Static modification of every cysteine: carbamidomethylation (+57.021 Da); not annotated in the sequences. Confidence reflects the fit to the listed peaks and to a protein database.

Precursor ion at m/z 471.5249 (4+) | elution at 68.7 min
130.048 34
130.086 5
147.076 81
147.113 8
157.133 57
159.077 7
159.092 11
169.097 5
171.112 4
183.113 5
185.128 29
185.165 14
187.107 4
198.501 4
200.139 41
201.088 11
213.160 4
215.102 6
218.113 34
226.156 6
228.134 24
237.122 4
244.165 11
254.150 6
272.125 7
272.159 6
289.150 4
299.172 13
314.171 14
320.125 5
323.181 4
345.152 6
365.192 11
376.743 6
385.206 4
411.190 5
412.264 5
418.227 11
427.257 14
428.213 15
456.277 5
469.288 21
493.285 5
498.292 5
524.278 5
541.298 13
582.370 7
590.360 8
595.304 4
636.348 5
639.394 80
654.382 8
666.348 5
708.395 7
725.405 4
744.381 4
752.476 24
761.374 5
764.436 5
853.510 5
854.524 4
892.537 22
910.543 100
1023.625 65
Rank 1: ALVDGFTGVLGTIGLGHKK - 99%
Modified residues: none; Matched intensity: 58%; Backbone bonds with an ion: 12 of 18; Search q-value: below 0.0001; Protein match: PXA domain-containing protein (SMACR_02753, A0A8S8ZFT6); Protein positions: 719-737; Species: Sordaria macrospora; Order not shown by the fragments: A1-L2, V3-T7, H17-K18
Fragment assignments:
130.048 34 unassigned
130.086 5 y1-NH3
147.076 81 unassigned
147.113 8 y1
157.133 57 a2
159.077 7 internal TG
159.092 11 unassigned
169.097 5 unassigned
171.112 4 internal LG
183.113 5 unassigned
185.128 29 b2
185.165 14 internal LV-CO
187.107 4 internal VD-CO
198.501 4 unassigned
200.139 41 unassigned
201.088 11 unassigned
213.160 4 internal LV
215.102 6 internal VD
218.113 34 unassigned
226.156 6 unassigned
228.134 24 internal GLG
237.122 4 unassigned
244.165 11 unassigned
254.150 6 internal LGT-H2O
272.125 7 internal VDG
272.159 6 internal LGT
289.150 4 unassigned
299.172 13 unassigned
314.171 14 unassigned
320.125 5 internal DGF
323.181 4 internal GHK
345.152 6 unassigned
365.192 11 internal GLGH
376.743 6 y7++
385.206 4 internal LVDG
411.190 5 unassigned
412.264 5 y3
418.227 11 unassigned
427.257 14 unassigned
428.213 15 unassigned
456.277 5 unassigned
469.288 21 y4
493.285 5 unassigned
498.292 5 unassigned
524.278 5 unassigned
541.298 13 unassigned
582.370 7 y5
590.360 8 y12++
595.304 4 unassigned
636.348 5 unassigned
639.394 80 y6
654.382 8 unassigned
666.348 5 unassigned
708.395 7 unassigned
725.405 4 unassigned
744.381 4 unassigned
752.476 24 y7
761.374 5 b8
764.436 5 unassigned
853.510 5 y8
854.524 4 unassigned
892.537 22 y9-H2O
910.543 100 y9
1023.625 65 y10

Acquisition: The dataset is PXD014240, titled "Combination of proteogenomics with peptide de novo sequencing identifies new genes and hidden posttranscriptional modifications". Sample source (organism): Sordaria macrospora. Recorded for this sample: strain: R19027 (wild type); genotype: wild type; genome: PRJNA391581; material: mycelium; time: 7 days; medium: BMM liquid medium; method: trypsin digestion, pH 8. The proteins were cleaved with trypsin.